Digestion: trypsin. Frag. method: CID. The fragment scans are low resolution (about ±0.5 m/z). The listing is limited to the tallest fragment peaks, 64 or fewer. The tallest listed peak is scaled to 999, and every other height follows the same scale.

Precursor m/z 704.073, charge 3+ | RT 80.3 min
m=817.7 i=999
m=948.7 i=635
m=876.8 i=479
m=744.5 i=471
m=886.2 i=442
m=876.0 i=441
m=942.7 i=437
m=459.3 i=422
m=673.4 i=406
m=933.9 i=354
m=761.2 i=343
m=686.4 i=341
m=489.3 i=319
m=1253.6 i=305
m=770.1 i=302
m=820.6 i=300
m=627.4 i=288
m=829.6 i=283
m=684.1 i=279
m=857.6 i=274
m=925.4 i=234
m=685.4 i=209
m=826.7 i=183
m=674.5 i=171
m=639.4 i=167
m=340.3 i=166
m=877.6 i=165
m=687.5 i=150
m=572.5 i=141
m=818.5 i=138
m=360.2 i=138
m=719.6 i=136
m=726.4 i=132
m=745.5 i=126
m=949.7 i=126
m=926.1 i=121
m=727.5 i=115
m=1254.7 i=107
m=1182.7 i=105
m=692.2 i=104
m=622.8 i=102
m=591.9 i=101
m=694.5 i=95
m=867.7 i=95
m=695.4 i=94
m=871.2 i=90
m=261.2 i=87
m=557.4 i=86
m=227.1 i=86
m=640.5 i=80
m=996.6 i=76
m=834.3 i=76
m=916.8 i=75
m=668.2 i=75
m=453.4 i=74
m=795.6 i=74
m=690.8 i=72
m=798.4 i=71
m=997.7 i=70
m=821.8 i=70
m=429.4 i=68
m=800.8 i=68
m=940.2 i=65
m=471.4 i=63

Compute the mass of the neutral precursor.
2109.197 Da, i.e. (m/z − 1.00728) × 3.

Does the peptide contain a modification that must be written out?
No, there is none to report.

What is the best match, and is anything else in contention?
LLIIAEDVEGEALATLVVNK
Chance of being right: 99%

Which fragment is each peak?
b2 at 227.1; y2 at 261.2; b3 at 340.3; y3 at 360.2; y8++ at 429.4; b4 at 453.4; y4 at 459.3; y5 at 572.5; b11++ at 591.9; y12++ at 622.8; b12++ at 627.4; y6 at 673.4; y6 iso1 at 674.5; b13++ at 684.1; b14++ at 719.6; y7-H2O at 726.4; y7 at 744.5; y7 iso1 at 745.5; b15-H2O++ at 761.2; b15++ at 770.1; b16-H2O++ at 817.7; y16-H2O++ at 820.6; b16++ at 826.7; y16++ at 829.6; y8 at 857.6; b17++ at 876.0; y17++ at 886.2; b18-H2O++ at 916.8; b18++ at 925.4; y18++ at 942.7; b9 at 996.6; b11 at 1182.7; b12 at 1253.6; b12 iso1 at 1254.7

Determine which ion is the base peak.
m/z 817.7 is labelled b16-H2O++, which refers to the first 16 residues (LLIIAEDVEGEALATL), charge 2+ after loss of water.

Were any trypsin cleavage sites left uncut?
No.

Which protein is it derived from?
Chaperonin GroEL (groEL, G0VPW5, Megasphaera elsdenii), residues 245 to 264.